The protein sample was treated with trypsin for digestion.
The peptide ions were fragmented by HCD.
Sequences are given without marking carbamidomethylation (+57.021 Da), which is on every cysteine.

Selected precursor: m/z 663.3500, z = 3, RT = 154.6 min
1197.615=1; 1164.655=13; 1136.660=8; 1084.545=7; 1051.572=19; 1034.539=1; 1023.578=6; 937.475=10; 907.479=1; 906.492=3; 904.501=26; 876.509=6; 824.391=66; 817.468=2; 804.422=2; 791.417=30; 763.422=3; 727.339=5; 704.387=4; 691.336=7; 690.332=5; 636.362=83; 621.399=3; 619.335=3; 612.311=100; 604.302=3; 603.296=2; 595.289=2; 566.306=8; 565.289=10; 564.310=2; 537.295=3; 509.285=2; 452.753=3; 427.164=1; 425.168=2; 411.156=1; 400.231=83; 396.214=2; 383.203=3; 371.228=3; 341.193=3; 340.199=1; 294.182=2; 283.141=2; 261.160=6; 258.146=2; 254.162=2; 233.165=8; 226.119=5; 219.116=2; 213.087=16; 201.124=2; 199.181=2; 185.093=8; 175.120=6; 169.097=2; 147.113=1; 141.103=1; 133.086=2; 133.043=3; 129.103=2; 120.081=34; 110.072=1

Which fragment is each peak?
imm F: 120.08
int PA-CO: 141.10
int PA: 169.10
y1: 175.12
b2: 185.09
int PD: 213.09
int PQ: 226.12
int LF-CO: 233.17
int PR: 254.16
int LF: 261.16
int GPQ: 283.14
b3: 341.19
y3-NH3: 383.20
b8 2+: 396.21
y3: 400.23
int PDPD: 425.17
b9 2+: 452.75
b5: 509.29
b6: 566.31
y5-NH3: 595.29
y5: 612.31
y6: 727.34
a8: 763.42
b8: 791.42
y7: 824.39
a9: 876.51
b9: 904.50
y8: 937.48
a10: 1023.58
b10-NH3: 1034.54
b10: 1051.57
y9: 1084.55
a11: 1136.66
b11: 1164.66

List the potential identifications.
SPRPAGPQLFLPDPDPQR
Confidence: confident
Other contenders: nothing close

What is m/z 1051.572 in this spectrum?
The peak at m/z 1051.572 is assigned to b10, which represents the first 10 residues (SPRPAGPQLF), charge 1+.